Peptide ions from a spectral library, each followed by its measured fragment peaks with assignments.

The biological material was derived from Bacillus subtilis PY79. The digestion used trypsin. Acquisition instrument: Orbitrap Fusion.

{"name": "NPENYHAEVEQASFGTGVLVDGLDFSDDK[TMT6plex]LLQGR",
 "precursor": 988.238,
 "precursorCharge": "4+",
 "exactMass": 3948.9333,
 "ions": {"120.081": [19, "Imm-F"], "136.076": [7, "Imm-Y"], "175.119": [13, "y1"], "176.160": 6, "207.113": 7, "227.103": [7, "internal PE"], "230.170": [36, "tag ion"], "240.098": 8, "259.267": 100, "341.146": [7, "b3"], "376.276": 24, "402.220": 7, "423.198": 7, "433.298": 14, "504.336": 19, "539.248": 9, "601.388": 8, "713.440": 8, "755.311": [7, "b6"], "800.465": 18, "826.352": [9, "b7"], "938.367": [12, "b8-17"], "943.626": [54, "y6"], "955.393": [21, "b8"], "979.972": 16, "1054.462": [13, "b9"], "1058.656": [32, "y7"], "1183.502": [23, "b10"], "1260.716": [7, "y9"], "1311.558": [11, "b11"], "1407.778": [45, "y10"], "1522.808": [11, "y11"], "1688.758": 8, "1692.915": [83, "y13"], "1807.941": [40, "y14"], "1907.011": [39, "y15"], "1931.950": 36, "1974.953": 71, "2020.093": [37, "y16"], "2176.185": [13, "y18"]}}
Certainty: 0.99